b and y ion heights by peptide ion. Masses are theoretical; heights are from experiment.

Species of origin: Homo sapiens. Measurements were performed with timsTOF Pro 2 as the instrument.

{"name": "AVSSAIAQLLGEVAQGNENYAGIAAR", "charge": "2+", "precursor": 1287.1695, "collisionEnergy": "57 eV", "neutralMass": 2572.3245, "ions": {"317.193": [881, "y_3"], "430.277": [66, "y_4"], "487.299": [419, "y_5"], "529.298": [558, "b_6"], "558.336": [595, "y_6"], "600.335": [543, "b_7"], "721.399": [543, "y_7"], "728.394": [661, "b_8"], "835.442": [602, "y_8"], "841.478": [925, "b_9"], "954.562": [852, "b_10"], "964.485": [999, "y_9"], "1011.583": [816, "b_11"], "1078.528": [419, "y_10"], "1135.549": [580, "y_11"], "1140.626": [749, "b_12"], "1239.694": [228, "b_13"], "1263.608": [492, "y_12"], "1310.731": [382, "b_14"], "1334.645": [235, "y_13"], "1433.713": [397, "y_14"], "1562.756": [500, "y_15"], "1619.777": [705, "y_16"]}}

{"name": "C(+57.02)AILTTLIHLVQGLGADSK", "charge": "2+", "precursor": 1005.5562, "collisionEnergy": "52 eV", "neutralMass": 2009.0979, "ions": {"345.159": [927, "b_3"], "458.243": [88, "b_4"], "477.230": [775, "y_5"], "559.291": [655, "b_5"], "647.336": [679, "y_7"], "660.339": [799, "b_6"], "773.423": [168, "b_7"], "874.463": [647, "y_9"], "1023.566": [999, "b_9"], "1124.606": [392, "y_11"], "1237.690": [256, "y_12"], "1552.869": [711, "y_15"]}}

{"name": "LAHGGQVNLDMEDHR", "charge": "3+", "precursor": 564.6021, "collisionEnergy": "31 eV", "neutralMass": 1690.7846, "ions": {"312.178": [999, "y_2"], "379.209": [407, "b_4"], "401.661": [438, "y_6 2+"], "427.205": [319, "y_3"], "556.247": [384, "y_4"], "564.289": [546, "b_6"], "564.759": [400, "y_9 2+"], "663.357": [645, "b_7"], "687.288": [423, "y_5"], "777.400": [392, "b_8"], "802.315": [596, "y_6"], "915.399": [469, "y_7"], "1005.511": [42, "b_10"], "1029.442": [292, "y_8"]}}

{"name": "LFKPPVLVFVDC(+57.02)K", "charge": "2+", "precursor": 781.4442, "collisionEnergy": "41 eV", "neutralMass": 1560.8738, "ions": {"307.143": [999, "y_2"], "668.307": [815, "y_5"], "682.429": [694, "b_6"], "767.376": [468, "y_6"], "880.460": [205, "y_7"], "894.581": [276, "b_8"], "979.528": [439, "y_8"], "1076.581": [949, "y_9"], "1173.634": [900, "y_10"], "1255.745": [340, "b_11"]}}

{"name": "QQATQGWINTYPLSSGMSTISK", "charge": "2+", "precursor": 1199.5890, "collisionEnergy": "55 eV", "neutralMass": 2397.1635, "ions": {"429.209": [480, "b_4"], "723.371": [285, "y_7"], "800.369": [715, "b_7"], "810.403": [341, "y_8"], "897.435": [645, "y_9"], "913.453": [411, "b_8"], "1010.519": [999, "y_10"], "1027.496": [455, "b_9"], "1107.571": [632, "y_11"], "1128.543": [360, "b_10"], "1270.635": [424, "y_12"], "1291.607": [310, "b_11"], "1485.725": [500, "y_14"]}}

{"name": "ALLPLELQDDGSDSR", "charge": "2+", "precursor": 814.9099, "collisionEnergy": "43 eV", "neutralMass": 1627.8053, "ions": {"262.151": [796, "y_2"], "377.178": [519, "y_3"], "521.231": [299, "y_5"], "636.258": [327, "y_6"], "637.392": [322, "b_6"], "751.285": [999, "y_7"], "879.344": [423, "y_8"], "992.428": [841, "y_9"], "1121.471": [406, "y_10"], "1234.555": [288, "y_11"], "1331.607": [621, "y_12"]}}

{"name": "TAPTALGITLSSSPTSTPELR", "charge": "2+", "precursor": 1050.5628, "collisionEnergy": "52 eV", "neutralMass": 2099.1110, "ions": {"270.145": [821, "b_3"], "442.230": [657, "b_5"], "514.298": [547, "y_4"], "555.314": [643, "b_6"], "612.335": [999, "b_7"], "615.346": [732, "y_5"], "826.467": [534, "b_9"], "900.479": [746, "y_8"], "987.511": [924, "y_9"], "1074.543": [581, "y_10"], "1161.575": [595, "y_11"], "1274.659": [527, "y_12"], "1375.706": [233, "y_13"], "1545.812": [308, "y_15"]}}

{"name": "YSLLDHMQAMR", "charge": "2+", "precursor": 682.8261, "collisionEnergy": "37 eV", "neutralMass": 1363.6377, "ions": {"251.103": [486, "b_2"], "306.159": [404, "y_2"], "364.187": [524, "b_3"], "377.197": [431, "y_3"], "505.255": [590, "y_4"], "592.298": [622, "b_5"], "636.296": [688, "y_5"], "729.357": [530, "b_6"], "773.355": [431, "y_6"], "860.397": [530, "b_7"], "888.381": [999, "y_7"], "988.456": [333, "b_8"], "1001.466": [448, "y_8"], "1059.493": [693, "b_9"], "1114.550": [431, "y_9"], "1190.533": [568, "b_10"], "1201.582": [366, "y_10"]}}

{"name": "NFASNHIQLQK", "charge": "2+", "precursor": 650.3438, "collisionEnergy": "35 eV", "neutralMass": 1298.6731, "ions": {"333.156": [680, "b_3"], "388.255": [595, "y_3"], "420.188": [694, "b_4"], "516.314": [999, "y_4"], "629.398": [439, "y_5"], "766.457": [347, "y_6"], "784.374": [333, "b_7"], "880.500": [758, "y_7"], "912.432": [397, "b_8"], "967.532": [404, "y_8"], "1025.516": [609, "b_9"], "1038.569": [588, "y_9"]}}

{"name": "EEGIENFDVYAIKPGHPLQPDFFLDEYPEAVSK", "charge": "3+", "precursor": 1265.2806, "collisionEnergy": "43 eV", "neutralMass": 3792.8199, "ions": {"316.114": [589, "b_3"], "558.241": [424, "b_5"], "630.346": [462, "y_6"], "672.284": [415, "b_6"], "819.352": [335, "b_7"], "922.452": [236, "y_8"], "934.379": [382, "b_8"], "1005.502": [353, "b_18 2+"], "1033.447": [353, "b_9"], "1037.479": [42, "y_9"], "1069.531": [999, "b_19 2+"], "1143.557": [575, "y_20 2+"], "1150.563": [504, "y_10"], "1175.571": [302, "b_21 2+"], "1196.511": [372, "b_10"], "1207.605": [820, "y_21 2+"], "1267.548": [330, "b_11"], "1381.197": [292, "y_24 2+"], "1430.731": [519, "y_25 2+"], "1444.699": [396, "y_12"], "1582.748": [782, "b_27 2+"]}}

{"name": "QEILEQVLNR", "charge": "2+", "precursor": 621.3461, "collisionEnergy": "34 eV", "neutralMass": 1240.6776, "ions": {"258.108": [224, "b_2"], "371.193": [366, "b_3"], "402.246": [524, "y_3"], "501.314": [379, "y_4"], "613.319": [267, "b_5"], "629.373": [310, "y_5"], "758.416": [999, "y_6"], "871.500": [463, "y_7"], "984.584": [183, "y_8"], "1113.626": [188, "y_9"]}}